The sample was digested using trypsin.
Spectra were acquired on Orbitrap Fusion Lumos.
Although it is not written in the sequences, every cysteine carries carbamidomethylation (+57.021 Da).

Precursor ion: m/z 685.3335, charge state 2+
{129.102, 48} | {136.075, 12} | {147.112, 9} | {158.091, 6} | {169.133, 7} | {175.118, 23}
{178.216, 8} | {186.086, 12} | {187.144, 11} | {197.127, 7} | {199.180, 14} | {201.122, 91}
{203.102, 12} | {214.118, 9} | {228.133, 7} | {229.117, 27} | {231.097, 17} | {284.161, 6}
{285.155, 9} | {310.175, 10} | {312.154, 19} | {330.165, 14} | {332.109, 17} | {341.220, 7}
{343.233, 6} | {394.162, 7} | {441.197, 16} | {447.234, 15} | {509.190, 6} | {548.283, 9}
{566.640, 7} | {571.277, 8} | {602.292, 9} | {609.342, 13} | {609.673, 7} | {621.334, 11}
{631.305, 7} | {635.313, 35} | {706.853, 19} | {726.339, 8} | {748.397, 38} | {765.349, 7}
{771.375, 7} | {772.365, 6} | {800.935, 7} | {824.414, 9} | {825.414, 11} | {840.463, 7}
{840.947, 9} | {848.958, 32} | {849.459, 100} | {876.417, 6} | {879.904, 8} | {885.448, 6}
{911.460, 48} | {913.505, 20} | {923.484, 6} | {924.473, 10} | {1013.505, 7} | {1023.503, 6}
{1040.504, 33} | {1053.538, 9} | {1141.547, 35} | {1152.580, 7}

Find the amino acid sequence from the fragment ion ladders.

Precursor m/z = 685.3335, charge = 2+, neutral mass = 1368.652 Da.

y series, reading in from the C-terminus, initial value water plus a proton (19.018):
y1 147.112: +128.094 = K
y2 310.175: +163.063 = Y
y3 447.234: +137.059 = H
y4 548.283: +101.049 = T
y5 635.313: +87.030 = S
y6 748.397: +113.084 = L/I
y7 911.460: +163.063 = Y
y8 1040.504: +129.044 = E
y9 1141.547: +101.043 = T
Mass difference, last y ion to MH+: 228.11 = a gap consistent with D + L/I, or E + V, or M + P

b series read N-terminus first; origin at a proton (1.007):
b2 229.117: +228.110 = a gap consistent with D + L/I, or E + V, or M + P
b3 330.165: +101.048 = T

Putting the steps together: [228.110 Da]TEYLSTHYK. This is not a full sequence. Mass does not tell L from I, so L stands for either.

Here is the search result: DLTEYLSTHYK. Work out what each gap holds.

228.110: DL, 228.111 by calculation
Peptide mass: 1368.656 Da (calculated).

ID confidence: confident, 99%
Annotation: y1-H2O at 129.10, imm. Y at 136.08, y1 at 147.11, a2 at 201.12, internal TE-CO at 203.10, b2 at 229.12, internal TE at 231.10, y2 at 310.18, b3-H2O at 312.15, b3 at 330.17, internal TEY at 394.16, b4-H2O at 441.20, y3 at 447.23, y4 at 548.28, y9++ at 571.28, y5 at 635.31, y6 at 748.40, y7 at 911.46, y8 at 1040.50, y9 at 1141.55